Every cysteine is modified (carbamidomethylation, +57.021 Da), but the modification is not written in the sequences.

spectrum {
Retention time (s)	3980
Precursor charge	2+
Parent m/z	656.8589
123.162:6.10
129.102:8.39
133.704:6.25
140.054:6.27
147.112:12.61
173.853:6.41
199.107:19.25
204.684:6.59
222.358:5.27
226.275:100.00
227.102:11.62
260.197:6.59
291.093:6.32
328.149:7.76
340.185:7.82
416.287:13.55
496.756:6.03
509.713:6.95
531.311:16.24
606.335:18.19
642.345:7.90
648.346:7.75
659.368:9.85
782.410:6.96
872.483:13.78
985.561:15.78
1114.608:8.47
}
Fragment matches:
- 147.112: y1 +K
- 260.197: y2 +L
- 416.287: y4 +GV
- 531.311: y5 +N[Deamidated]
- 659.368: y6 +Q
- 872.483: y8 +NV
- 985.561: y9 +L
- 1114.608: y10 +E
- 606.335: y11++ +P
- 199.107: b2 +TP
- 328.149: b3 +E
- 782.410: b7
- 129.102: y1-H2O
- 642.345: y6-NH3
- 648.346: prec-NH3++
- 227.102: internal PE
- 340.185: internal PEL
Sequences that fit:
1) TPELNVQN[Deamidated]GVLK (confidence 0.99)
Modified residues: deamidation on N8 | Monoisotopic mass: 1311.7034 Da | Error: -0.1 ppm | Explained intensity: 55% | Bond coverage: 9 of 11 | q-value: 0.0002 | From protein: Uncharacterized protein (CHLRE_12g494100v5, A0A2K3D1T9) | Precursor neutral mass: 1311.703 Da | Residues whose order the peaks leave open: N5-V6, G9-V10

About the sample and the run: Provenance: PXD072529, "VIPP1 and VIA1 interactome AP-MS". The study's record names Synechocystis sp. PCC 6803 and Chlamydomonas reinhardtii. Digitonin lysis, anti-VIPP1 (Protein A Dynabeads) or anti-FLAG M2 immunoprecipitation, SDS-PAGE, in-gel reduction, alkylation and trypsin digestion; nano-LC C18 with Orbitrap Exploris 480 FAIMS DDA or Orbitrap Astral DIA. Sample conditions: extract: co-immunoprecipitation eluate, in-gel trypsin digest. Enzymatic digestion was performed using trypsin. MS2 fragmentation method: HCD.